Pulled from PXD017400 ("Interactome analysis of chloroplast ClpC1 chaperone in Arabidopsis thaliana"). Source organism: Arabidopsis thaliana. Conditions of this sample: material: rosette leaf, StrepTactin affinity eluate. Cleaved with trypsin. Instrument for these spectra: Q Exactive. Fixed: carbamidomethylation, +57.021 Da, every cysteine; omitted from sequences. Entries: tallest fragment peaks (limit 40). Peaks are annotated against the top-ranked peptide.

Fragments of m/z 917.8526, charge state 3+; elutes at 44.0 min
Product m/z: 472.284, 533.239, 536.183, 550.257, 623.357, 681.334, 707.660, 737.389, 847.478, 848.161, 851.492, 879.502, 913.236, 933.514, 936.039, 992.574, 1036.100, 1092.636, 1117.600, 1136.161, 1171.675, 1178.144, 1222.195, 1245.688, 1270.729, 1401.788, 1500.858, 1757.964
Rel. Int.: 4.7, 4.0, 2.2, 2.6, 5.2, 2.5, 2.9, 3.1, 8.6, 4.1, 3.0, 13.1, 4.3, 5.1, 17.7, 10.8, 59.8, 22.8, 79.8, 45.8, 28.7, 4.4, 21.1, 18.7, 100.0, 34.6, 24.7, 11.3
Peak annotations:
ion	m/z
y26++	1270.729
y11	1117.600
y21++	1036.100
y23++	1136.161
y14	1401.788
y24++	1171.675
y15	1500.858
y22++	1092.636
y25++	1222.195
y12	1245.688
y19++	936.039
y18++	879.502
y18	1757.964
y20++	992.574
y12++	623.357
y9	933.514
y7	737.389
b6-H2O	550.257
Proposed peptide: PNPTASISILGTVVGVKPSPVVAAFSSR (99%)
PTMs: none
Elemental formula: C124H207N33O37
Precursor error: +1.1 ppm
Explained intensity: 93%
Backbone bonds with an ion: 15 of 27
Termini: one end was not made by the enzyme